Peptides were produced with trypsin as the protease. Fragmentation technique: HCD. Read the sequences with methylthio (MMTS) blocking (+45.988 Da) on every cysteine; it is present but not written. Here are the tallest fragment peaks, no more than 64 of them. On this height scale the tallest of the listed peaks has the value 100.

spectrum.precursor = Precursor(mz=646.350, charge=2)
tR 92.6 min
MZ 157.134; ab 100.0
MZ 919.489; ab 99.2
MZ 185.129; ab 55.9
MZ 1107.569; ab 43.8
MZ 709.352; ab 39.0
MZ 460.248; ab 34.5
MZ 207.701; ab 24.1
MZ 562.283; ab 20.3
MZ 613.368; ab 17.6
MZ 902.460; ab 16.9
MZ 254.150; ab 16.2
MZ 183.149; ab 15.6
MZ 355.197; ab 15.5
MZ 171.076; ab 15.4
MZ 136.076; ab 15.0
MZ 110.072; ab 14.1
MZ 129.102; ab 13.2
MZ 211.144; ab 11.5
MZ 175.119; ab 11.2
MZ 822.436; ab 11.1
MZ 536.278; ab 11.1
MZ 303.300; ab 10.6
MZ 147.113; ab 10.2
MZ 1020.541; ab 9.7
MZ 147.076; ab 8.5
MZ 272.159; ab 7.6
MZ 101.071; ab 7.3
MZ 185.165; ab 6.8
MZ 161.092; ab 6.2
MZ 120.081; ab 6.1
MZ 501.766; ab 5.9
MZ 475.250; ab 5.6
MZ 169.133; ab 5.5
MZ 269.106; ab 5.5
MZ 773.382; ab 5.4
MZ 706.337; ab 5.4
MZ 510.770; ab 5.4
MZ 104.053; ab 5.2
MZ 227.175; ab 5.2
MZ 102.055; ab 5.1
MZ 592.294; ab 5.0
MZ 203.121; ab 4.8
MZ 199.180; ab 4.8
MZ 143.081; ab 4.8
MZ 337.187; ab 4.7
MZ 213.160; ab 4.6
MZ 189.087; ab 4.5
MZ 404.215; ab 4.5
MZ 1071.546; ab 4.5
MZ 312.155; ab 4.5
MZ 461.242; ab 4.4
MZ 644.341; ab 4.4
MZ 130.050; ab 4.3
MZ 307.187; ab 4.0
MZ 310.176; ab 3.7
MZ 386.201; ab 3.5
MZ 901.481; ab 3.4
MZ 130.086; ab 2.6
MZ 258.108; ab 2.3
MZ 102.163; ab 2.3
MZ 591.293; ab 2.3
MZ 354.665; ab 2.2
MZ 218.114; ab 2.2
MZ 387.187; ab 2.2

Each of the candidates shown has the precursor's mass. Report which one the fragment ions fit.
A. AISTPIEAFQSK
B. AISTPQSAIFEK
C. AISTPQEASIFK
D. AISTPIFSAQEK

Which one? D, AISTPIFSAQEK. Matches (b and y ions) = 10 for A, 9 for B, 9 for C and 13 for D.

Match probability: 0.99
Identified fragments: 147.113 [y1], 404.215 [y3], 475.250 [y4], 562.283 [y5], 709.352 [y6], 822.436 [y7], 919.489 [y8], 460.248 [y8++], 1020.541 [y9], 510.770 [y9++], 1107.569 [y10], 185.129 [b2], 272.159 [b3], 129.102 [y1-H2O], 130.086 [y1-NH3], 386.201 [y3-H2O], 387.187 [y3-NH3], 901.481 [y8-H2O], 902.460 [y8-NH3], 501.766 [y9-H2O++], 254.150 [b3-H2O], 355.197 [b4-H2O], 157.134 [a2], 161.092 [int ST-CO], 171.076 [int ST-H2O], 183.149 [int PI-CO], 189.087 [int ST], 211.144 [int PI], 258.108 [int QE], 644.341 [int PIFSAQ], 101.071 [imm Q], 102.055 [imm E], 120.081 [imm F]